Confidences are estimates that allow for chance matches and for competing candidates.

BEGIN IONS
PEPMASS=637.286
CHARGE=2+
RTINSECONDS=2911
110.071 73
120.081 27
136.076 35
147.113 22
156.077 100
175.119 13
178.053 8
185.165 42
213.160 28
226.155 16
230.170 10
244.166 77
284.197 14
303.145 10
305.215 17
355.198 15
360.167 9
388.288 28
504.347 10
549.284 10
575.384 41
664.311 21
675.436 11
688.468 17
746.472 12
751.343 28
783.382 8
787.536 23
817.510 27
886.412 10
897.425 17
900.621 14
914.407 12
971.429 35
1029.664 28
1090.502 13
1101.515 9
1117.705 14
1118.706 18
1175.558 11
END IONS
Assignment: (tmtpro)-EDDSYGFH
Conf.: confident
Molecular formula: C50[13C]7H77N11[15N]2O20; Theoretical neutral mass: 1272.5583 Da; Explained intensity: 42%; Bonds covered: 6 of 7; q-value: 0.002; From protein: Na(+)/H(+) exchange regulatory cofactor NHE-RF3 (Pdzk1, Q9JIL4); Residues: 384-391; Taxon: Mus musculus; Peptide ends: one end was not made by the enzyme
Peak assignments:
156.077	y1
303.145	y2
360.167	y3
549.284	b2
664.311	b3
751.343	b4
914.407	b5
971.429	b6
886.412	a5
110.071	imm. H
120.081	imm. F
136.076	imm. Y
305.215	tag ion

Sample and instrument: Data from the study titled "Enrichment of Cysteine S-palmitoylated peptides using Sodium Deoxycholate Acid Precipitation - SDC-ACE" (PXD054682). Species in the dataset: Acyrthosiphon pisum and Mus musculus. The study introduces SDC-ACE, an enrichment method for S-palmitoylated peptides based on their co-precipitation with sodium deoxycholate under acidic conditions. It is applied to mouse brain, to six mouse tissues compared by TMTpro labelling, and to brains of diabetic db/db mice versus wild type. Conditions of this sample: material: tissue membrane protein fraction (pooled TMT mix of six tissues); tmt channels: kidney, heart, brain, liver, brown adipose tissue, white adipose tissue (2 replicates each), tissue mixture; extract: SDC-ACE enriched de-palmitoylated peptides; method: TMTpro labelling, high pH RP fractionation, Orbitrap Exploris 480, HCD; fraction: high pH fraction 05. Proteolytic enzyme: trypsin. The fragments were produced by HCD.